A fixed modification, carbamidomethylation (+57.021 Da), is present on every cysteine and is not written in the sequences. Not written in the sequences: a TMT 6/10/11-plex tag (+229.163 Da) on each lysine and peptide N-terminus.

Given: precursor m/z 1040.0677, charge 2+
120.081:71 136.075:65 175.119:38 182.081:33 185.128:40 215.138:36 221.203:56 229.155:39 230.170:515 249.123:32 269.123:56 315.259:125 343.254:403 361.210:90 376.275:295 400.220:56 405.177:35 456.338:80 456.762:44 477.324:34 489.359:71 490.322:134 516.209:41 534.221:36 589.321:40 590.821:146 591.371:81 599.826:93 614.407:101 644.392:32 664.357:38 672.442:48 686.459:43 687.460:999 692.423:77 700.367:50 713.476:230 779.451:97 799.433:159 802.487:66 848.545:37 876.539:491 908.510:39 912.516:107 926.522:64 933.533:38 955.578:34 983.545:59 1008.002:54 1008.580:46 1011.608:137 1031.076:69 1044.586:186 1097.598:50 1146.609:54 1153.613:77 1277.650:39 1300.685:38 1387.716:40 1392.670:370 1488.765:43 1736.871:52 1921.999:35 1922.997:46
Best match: IFTTSFGYMDPTLK
Match confidence: confident, 99%
Not ruled out: none found
Explained intensity: 58%
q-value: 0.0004
Taxon: Oceanidesulfovibrio marinus
Observed mass: 2078.121 Da
Order not shown by the fragments: P11-T12
Fragment matches: 376.275: y1; 489.359: y2; 687.460: y4; 802.487: y5; 933.533: y6; 1153.613: y8; 1300.685: y9; 1387.716: y10; 1488.765: y11; 1736.871: y13; 343.254: b1; 490.322: b2; 591.371: b3; 692.423: b4; 779.451: b5; 926.522: b6; 983.545: b7; 1146.609: b8; 1277.650: b9; 1392.670: b10; 908.510: b6-H2O; 315.259: a1; 1031.076: p-H2O²⁺; 215.138: int. TL; 249.123: int. FT; 120.081: F immonium; 136.075: Y immonium; 230.170: tag ion

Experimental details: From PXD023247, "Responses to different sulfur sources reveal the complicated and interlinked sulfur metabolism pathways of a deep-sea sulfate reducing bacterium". The sample was prepared from Oceanidesulfovibrio marinus. Sample conditions: run type: fraction series; strain: CS1; material: cells. Enzymatic digestion was performed using trypsin. Instrument used: Q Exactive Plus. Fragmentation used: HCD.